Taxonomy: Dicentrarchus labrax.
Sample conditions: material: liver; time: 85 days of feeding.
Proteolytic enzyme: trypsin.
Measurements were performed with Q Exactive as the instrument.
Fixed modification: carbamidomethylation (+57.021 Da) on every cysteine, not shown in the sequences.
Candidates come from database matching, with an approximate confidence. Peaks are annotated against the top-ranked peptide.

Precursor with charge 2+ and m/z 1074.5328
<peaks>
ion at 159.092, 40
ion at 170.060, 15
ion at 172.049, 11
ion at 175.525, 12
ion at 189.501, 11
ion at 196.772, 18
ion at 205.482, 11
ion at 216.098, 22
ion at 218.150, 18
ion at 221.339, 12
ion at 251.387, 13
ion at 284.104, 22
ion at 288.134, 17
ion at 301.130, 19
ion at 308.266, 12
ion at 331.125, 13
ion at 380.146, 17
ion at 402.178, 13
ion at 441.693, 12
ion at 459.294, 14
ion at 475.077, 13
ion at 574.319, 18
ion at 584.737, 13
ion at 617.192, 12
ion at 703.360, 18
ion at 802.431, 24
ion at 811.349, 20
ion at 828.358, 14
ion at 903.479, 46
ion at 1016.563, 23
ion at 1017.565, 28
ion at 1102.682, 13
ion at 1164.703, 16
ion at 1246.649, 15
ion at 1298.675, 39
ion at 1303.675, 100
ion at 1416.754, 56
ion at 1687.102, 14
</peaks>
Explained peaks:
- y2, 218.150
- y4, 459.294
- y5, 574.319
- y6, 703.360
- y7, 802.431
- y8, 903.479
- y9, 1016.563
- y11, 1246.649
- y12, 1303.675
- y13, 1416.754
- b2, 301.130
- b3, 402.178
- b2-NH3, 284.104
- b7-NH3, 828.358
- NT internal, 216.098
- NTD internal, 331.125
- imm. W, 159.092
- y9 iso1, 1017.565
ID: WNTDNTLGTEITVEDQIAK, probability 0.90
Modifications: none; Molecular formula: C92H146N24O35; Monoisotopic mass: 2147.0382 Da; Error: +6.0 ppm; Explained intensity: 63%; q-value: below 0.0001; Source protein: Non-selective voltage-gated ion channel VDAC2 (vdac2, A0A8C4GVP1); Protein positions: 143-161; Protein's organism: Dicentrarchus labrax; Precursor neutral mass: 2147.051 Da; Order not fixed by the main ion series: W1-N2, D4-T6, T9-E10, Q16-I17, A18-K19